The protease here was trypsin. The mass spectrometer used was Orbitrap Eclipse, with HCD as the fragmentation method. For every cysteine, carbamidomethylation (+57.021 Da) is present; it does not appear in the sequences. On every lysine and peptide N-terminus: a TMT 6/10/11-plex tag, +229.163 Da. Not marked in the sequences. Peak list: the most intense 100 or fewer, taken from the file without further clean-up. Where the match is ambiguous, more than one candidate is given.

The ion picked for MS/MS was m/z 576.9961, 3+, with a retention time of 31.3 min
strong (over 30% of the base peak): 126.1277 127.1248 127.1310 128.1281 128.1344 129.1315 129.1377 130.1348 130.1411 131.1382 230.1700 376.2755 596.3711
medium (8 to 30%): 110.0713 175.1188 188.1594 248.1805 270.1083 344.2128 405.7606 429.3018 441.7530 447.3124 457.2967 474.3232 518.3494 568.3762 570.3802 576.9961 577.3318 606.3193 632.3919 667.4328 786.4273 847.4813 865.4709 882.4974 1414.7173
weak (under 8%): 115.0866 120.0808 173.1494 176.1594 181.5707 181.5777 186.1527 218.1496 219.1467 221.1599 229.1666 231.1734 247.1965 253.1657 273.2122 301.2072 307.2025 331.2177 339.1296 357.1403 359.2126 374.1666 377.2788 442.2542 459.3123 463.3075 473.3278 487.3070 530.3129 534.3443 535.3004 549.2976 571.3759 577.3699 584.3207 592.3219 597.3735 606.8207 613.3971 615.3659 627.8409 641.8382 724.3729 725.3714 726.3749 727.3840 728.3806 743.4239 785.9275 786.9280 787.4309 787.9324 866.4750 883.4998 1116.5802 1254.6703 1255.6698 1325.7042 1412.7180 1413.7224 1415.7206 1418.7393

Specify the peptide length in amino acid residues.
Residue count: 12.

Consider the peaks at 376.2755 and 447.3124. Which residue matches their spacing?
Peak-to-peak difference 71.0369; matches alanine (A), residue mass 71.0371.

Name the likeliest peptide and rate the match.
NLRPGDSQNAAK, 99%

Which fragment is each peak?
tag reporter at 126.1277, tag reporter at 127.1248, tag reporter at 127.1310, tag reporter at 128.1281, tag reporter at 128.1344, tag reporter at 129.1315, tag reporter at 129.1377, tag reporter at 130.1348, tag reporter at 130.1411, tag reporter at 131.1382, intact tag at 230.1700, intact tag M+1 at 231.1734, int(PGD) at 270.1083, b(3)++ at 307.2025, b(1) at 344.2128, int(PGDS) at 357.1403, y(1) at 376.2755, y(1) M+1 at 377.2788, a(2) at 429.3018, b(6)++ at 441.7530, b(6)++ M+1 at 442.2542, y(2) at 447.3124, b(2) at 457.2967, y(3) at 518.3494, b(8)++ at 549.2976, parent+++ at 576.9961, parent+++ M+1 at 577.3318, b(3)-NH3 at 596.3711, b(3)-NH3 M+1 at 597.3735, b(9)++ at 606.3193, b(9)++ M+1 at 606.8207, b(3) at 613.3971, y(4)-NH3 at 615.3659, y(10)-H2O++ at 627.8409, y(4) at 632.3919, b(10)++ at 641.8382, y(5)-NH3 at 743.4239, y(6) at 847.4813, b(6)-NH3 at 865.4709, b(6)-NH3 M+1 at 866.4750, b(6) at 882.4974, b(6) M+1 at 883.4998, y(9) at 1116.5802, y(10)-H2O at 1254.6703, y(10)-H2O M+1 at 1255.6698